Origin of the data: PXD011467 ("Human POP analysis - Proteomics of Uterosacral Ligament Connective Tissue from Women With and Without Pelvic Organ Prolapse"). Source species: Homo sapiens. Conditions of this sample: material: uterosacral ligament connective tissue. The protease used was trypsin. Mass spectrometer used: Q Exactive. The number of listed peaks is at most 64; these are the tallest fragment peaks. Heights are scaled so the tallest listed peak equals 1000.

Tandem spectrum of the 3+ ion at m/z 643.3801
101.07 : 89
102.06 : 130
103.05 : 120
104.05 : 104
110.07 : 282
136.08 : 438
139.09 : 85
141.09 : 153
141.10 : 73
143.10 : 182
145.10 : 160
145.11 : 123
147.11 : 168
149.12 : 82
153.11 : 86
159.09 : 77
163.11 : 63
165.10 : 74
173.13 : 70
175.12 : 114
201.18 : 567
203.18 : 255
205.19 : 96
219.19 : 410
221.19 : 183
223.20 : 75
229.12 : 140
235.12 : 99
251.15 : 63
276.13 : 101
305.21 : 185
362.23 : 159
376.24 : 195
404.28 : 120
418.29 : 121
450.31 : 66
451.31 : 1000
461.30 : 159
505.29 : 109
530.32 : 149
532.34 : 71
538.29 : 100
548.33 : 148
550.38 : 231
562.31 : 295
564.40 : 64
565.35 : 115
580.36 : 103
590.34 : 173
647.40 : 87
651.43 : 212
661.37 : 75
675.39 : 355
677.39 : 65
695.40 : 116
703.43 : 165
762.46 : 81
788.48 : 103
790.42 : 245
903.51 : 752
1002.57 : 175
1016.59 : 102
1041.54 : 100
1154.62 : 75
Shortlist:
1) (+304.21)-AEGILDVFQTVK(+304.21): near certain, 99%
Modifications: an iTRAQ 8-plex tag on the N-terminus and an iTRAQ 8-plex tag on K12; Chemical formula: C74[13C]14H146N20[15N]2O25; Monoisotopic mass: 1927.1240 Da; Precursor mass error: -2.9 ppm; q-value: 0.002; Precursor neutral mass: 1927.118 Da; Residues the ladder does not order: F8-Q9
Annotation: y(1)+ (451.31); y(2)+ (550.38); y(3)+ (651.43); b(1)+ (376.24); b(2)+ (505.29); b(3)+ (562.31); b(4)+ (675.39); b(5)+ (788.48); b(6)+ (903.51); b(7)+ (1002.57); y(4)-NH3+ (762.46); y(10)-H2O++ (703.43); imm. Q (101.07); imm. E (102.06); tag ion (305.21)